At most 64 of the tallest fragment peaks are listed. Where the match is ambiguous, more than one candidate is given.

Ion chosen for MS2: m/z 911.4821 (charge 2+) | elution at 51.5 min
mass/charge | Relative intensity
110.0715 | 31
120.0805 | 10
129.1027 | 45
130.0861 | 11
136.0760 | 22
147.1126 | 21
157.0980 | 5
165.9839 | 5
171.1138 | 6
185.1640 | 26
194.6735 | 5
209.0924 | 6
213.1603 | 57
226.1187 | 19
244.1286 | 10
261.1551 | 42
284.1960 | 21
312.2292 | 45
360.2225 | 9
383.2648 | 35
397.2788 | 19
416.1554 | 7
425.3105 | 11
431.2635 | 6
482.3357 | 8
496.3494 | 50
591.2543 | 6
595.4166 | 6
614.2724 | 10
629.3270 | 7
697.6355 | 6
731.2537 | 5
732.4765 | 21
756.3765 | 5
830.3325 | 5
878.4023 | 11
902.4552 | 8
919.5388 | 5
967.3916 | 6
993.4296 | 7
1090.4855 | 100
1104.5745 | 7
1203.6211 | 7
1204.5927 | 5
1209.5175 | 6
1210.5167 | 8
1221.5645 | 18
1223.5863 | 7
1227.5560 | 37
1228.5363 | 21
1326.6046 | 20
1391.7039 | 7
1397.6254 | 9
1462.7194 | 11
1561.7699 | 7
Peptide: VLVLAVHPDMDNSAVNK
Chance of being right: 0.99
Could also be: none found
Modified residues: none
Chemical formula: C79H132N22O25S
Calculated monoisotopic mass: 1820.9455 Da
Bonds covered: 12 of 16
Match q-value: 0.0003
Source protein: NAD(P)H-dependent oxidoreductase (ywrO, M9TKJ5)
Protein positions: 3-19
Species: Bacillus amyloliquefaciens
Observed mass: 1820.950 Da
Residues the ladder does not order: V1-L2, M10-S13
Fragment assignments:
* 110.0715 = immonium H
* 129.1027 = y1-H2O
* 130.0861 = y1-NH3
* 147.1126 = y1
* 171.1138 = AV internal
* 185.1640 = a2
* 213.1603 = b2
* 244.1286 = y2-NH3
* 261.1551 = y2
* 284.1960 = VLA internal
* 312.2292 = b3
* 360.2225 = y3
* 383.2648 = VLAV internal
* 397.2788 = LVLA internal
* 425.3105 = b4
* 431.2635 = y4
* 496.3494 = b5
* 595.4166 = b6
* 614.2724 = y11^2+
* 732.4765 = b7
* 878.4023 = y8
* 993.4296 = y9
* 1090.4855 = y10
* 1209.5175 = y11-H2O
* 1210.5167 = y11-NH3
* 1227.5560 = y11
* 1326.6046 = y12
* 1391.7039 = b13
* 1397.6254 = y13
* 1462.7194 = b14

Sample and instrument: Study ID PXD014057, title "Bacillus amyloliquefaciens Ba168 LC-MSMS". Origin (species): Bacillus amyloliquefaciens. Sample conditions: strain: Ba168 (CGMCC 6462); material: culture supernatant proteins; medium: inorganic nitrogen medium (glucose, ammonium sulfate); time: 72 h; extract: ammonium sulfate precipitate, tryptic digest. Protein cleavage by trypsin. Acquired on Q Exactive.